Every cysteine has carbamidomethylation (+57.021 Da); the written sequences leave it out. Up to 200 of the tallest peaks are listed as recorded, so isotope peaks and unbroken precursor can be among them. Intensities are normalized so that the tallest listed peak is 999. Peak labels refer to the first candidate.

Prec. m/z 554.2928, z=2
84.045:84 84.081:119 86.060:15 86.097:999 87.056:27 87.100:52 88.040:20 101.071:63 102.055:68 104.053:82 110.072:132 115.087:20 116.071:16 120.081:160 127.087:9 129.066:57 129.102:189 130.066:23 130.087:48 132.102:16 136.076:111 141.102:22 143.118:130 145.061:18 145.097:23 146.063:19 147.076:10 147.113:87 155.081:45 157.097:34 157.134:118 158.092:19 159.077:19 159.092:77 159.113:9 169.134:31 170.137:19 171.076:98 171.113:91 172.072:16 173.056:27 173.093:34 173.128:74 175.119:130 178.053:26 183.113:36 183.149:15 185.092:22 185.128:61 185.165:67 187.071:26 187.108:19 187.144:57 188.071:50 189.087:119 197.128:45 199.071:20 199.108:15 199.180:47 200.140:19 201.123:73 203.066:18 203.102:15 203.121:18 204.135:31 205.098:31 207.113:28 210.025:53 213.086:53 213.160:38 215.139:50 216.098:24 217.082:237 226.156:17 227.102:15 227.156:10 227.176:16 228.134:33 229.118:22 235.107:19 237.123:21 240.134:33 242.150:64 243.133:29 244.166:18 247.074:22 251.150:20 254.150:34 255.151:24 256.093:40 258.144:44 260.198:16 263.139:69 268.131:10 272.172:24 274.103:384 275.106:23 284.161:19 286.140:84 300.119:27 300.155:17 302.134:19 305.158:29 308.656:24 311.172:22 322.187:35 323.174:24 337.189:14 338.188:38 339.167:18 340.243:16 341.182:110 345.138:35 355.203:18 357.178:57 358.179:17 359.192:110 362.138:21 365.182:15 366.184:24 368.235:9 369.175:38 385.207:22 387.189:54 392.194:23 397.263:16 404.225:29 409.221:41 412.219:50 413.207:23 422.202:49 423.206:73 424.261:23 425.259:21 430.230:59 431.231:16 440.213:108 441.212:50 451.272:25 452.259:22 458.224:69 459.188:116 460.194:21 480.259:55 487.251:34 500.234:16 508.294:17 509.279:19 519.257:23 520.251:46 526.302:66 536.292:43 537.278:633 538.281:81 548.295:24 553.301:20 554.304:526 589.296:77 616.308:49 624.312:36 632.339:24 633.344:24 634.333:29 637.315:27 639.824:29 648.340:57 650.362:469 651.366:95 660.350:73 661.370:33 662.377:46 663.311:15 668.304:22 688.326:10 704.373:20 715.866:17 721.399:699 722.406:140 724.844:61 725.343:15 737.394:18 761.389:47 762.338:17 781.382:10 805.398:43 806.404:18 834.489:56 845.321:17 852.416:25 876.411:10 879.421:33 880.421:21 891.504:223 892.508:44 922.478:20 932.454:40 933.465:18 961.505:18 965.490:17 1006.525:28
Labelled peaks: [(175.119, "y1+"), (322.187, "y2+"), (409.221, "y3+"), (480.259, "y4+"), (537.278, "y5+"), (650.362, "y6+"), (721.399, "y7+"), (834.489, "y8+"), (891.504, "y9+"), (1006.525, "y10+"), (217.082, "b2+"), (274.103, "b3+"), (387.189, "b4+"), (458.224, "b5+"), (158.092, "y1-NH3+"), (305.158, "y2-NH3+"), (392.194, "y3-NH3+"), (520.251, "y5-NH3+"), (704.373, "y7-NH3+"), (199.071, "b2-H2O+"), (256.093, "b3-H2O+"), (369.175, "b4-H2O+"), (440.213, "b5-H2O+"), (189.087, "a2+"), (359.192, "a4+"), (430.230, "a5+"), (101.071, "int. GA-CO"), (129.066, "int. GA"), (143.118, "int. GL-CO"), (145.061, "int. DG-CO"), (157.134, "int. LA-CO"), (159.077, "int. AS"), (171.113, "int. GL"), (173.056, "int. DG"), (185.128, "int. LA"), (207.113, "int. SF-CO"), (216.098, "int. GAS"), (235.107, "int. SF"), (242.150, "int. GLA"), (286.140, "int. DGL"), (357.178, "int. DGLA"), (86.097, "Imm-L/I"), (88.040, "Imm-D"), (120.081, "Imm-F"), (87.100, "Imm-L/I isotope"), (275.106, "b3+ isotope"), (358.179, "int. DGLA isotope"), (431.231, "a5+ isotope"), (441.212, "b5-H2O+ isotope"), (538.281, "y5+ isotope"), (651.366, "y6+ isotope"), (722.406, "y7+ isotope"), (892.508, "y9+ isotope")]
Assignment: TDGLAIGASFR
P(correct): 99%
Alternatives: none found
Modified residues: none
Chemical formula: C48H78N14O16
Calculated monoisotopic mass: 1106.5720 Da
Precursor mass error: -0.9 ppm
Intensity explained: 53%
Bonds covered: 10 of 10
Source protein: Zinc transporter SLC39A7 (SLC39A7, Q92504)
Location: 332-342
Stretches of unproven order: none

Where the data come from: Sample from Homo sapiens. Sample details: material: lung tissue; clinical group: adjacent non-malignant lung tissue; method: nanoLC-MS/MS, Q Exactive Plus, data-dependent, label-free. Fragmentation | HCD.